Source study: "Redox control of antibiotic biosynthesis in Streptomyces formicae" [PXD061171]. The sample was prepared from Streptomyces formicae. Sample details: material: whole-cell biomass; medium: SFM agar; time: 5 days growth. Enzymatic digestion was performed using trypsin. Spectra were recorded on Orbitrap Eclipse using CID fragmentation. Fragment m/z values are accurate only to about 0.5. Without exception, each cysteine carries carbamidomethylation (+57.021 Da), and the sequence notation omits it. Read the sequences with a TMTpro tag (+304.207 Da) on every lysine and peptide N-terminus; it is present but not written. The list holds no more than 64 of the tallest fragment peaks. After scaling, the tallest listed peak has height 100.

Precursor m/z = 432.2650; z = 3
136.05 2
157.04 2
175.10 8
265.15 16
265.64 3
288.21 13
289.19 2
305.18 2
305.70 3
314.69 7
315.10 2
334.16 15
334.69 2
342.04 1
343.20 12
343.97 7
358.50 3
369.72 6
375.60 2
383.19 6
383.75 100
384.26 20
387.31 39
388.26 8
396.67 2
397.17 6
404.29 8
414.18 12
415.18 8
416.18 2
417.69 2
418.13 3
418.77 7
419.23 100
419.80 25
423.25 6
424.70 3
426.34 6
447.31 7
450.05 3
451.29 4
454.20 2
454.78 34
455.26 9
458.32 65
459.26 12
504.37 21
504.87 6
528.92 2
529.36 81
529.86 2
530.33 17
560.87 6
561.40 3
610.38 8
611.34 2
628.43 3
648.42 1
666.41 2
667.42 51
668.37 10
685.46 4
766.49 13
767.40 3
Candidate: AAYGVAAVLR
How sure: 0.99
Alternatives: none found
Modified residues: only the fixed ones
Molecular formula: C53[13C]7H100N14[15N]2O15
Error: +0.2 ppm
Bonds covered: 8 of 9
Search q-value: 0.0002
Taxon: Streptomyces formicae
Precursor neutral mass: 1293.773 Da
Order not shown by the fragments: A1-A2
Annotation: b5^2+ at 383.75; b6^2+ or a2 at 419.23; y5 at 529.36; y4 at 458.32; b4 at 667.42; y3 at 387.31; b7^2+ at 454.78; b8^2+ at 504.37; y5^2+ at 265.15; b5 at 766.49; y2 at 288.21; y4 isotope at 459.26; y7^2+ at 343.20; b4 isotope at 668.37; b3 at 610.38; y3 isotope at 388.26; y1 at 175.10; b2 at 447.31; y6^2+ at 314.69; b9^2+ at 560.87; y7 at 685.46; b5 isotope at 767.40; y8^2+ at 424.70; y6 at 628.43; b3 isotope at 611.34; Imm-Y at 136.05